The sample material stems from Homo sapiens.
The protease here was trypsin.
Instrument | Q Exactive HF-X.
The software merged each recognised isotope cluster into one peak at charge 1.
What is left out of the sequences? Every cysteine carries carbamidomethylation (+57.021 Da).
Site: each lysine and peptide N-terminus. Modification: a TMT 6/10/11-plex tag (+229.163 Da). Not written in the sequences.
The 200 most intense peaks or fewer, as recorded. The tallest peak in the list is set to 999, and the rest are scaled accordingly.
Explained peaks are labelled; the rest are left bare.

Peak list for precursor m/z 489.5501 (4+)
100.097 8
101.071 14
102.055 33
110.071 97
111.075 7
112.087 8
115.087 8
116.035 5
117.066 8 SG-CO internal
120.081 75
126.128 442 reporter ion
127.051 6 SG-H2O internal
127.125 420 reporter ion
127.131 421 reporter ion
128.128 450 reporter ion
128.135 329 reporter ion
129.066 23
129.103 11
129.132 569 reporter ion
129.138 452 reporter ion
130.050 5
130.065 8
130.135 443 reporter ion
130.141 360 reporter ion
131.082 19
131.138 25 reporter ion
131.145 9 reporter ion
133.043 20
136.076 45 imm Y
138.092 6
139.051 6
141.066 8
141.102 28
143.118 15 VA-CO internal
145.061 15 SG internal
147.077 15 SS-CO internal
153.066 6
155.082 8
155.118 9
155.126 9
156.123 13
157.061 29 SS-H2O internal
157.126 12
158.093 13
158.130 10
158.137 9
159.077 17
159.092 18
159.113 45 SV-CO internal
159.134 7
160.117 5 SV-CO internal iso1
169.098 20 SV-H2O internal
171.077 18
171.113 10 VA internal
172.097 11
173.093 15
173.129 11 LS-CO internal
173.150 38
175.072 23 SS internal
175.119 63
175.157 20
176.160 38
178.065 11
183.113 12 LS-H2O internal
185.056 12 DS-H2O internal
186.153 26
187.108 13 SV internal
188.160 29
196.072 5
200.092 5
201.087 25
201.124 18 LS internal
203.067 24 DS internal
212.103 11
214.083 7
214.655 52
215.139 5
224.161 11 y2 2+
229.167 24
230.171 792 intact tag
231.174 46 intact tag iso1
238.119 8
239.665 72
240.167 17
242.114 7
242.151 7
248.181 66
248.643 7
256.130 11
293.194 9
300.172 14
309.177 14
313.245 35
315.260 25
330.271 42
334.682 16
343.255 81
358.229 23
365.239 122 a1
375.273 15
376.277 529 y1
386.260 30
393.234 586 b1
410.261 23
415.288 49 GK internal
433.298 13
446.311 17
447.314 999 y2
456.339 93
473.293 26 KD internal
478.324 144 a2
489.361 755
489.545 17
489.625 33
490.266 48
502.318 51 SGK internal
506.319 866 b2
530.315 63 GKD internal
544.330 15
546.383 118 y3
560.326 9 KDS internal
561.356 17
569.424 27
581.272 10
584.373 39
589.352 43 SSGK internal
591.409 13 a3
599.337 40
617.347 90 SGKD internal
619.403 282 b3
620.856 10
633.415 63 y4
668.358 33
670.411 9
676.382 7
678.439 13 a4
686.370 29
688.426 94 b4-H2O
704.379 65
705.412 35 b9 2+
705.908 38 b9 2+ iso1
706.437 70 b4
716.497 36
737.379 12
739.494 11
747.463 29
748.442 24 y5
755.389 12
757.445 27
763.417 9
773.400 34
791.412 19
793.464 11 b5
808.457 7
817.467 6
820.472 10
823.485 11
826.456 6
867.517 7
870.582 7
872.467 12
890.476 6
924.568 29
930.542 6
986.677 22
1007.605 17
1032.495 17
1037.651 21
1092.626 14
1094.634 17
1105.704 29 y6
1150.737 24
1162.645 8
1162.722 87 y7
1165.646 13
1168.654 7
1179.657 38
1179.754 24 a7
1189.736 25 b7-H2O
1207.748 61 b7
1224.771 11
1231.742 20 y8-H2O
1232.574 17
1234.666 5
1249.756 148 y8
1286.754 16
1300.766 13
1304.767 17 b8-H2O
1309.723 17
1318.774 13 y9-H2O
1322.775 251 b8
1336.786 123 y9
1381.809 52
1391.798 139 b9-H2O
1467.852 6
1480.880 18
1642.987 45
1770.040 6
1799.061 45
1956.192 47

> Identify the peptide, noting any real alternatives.
* YILSSGKDSVAK, probability 99%